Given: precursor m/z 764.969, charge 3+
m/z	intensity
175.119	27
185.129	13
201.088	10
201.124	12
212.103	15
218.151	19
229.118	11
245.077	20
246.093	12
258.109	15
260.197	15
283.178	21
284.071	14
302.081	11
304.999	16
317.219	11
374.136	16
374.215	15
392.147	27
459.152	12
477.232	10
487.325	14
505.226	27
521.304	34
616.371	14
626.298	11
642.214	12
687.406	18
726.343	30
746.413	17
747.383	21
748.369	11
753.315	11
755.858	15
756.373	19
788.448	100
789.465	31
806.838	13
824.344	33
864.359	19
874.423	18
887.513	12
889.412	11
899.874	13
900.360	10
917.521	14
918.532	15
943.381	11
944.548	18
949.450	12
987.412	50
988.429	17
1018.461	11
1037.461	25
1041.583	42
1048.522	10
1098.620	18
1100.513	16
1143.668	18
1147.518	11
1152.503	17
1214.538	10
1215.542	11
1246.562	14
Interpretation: EDYSADGGC[+57.0215]WDYFTHDQAR (99%)
Mods: carbamidomethylation on C9
Molecular formula: C98H129N27O36S
Calculated mass: 2291.8814 Da
Explained intensity: 16%
Order not shown by the fragments: E1-D2, G7-W10, F13-T14, H15-D16, Q17-A18
Ion assignments: 175.119 (y1) | 374.215 (y3) | 626.298 (y5) | 874.423 (y7) | 1037.461 (y8) | 1152.503 (y9) | 806.838 (y13²⁺) | 864.359 (y14²⁺) | 899.874 (y15²⁺) | 943.381 (y16²⁺) | 245.077 (b2)

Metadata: The proteins had been digested by trypsin. Mass spectrometer Q Exactive HF-X, fragmentation HCD.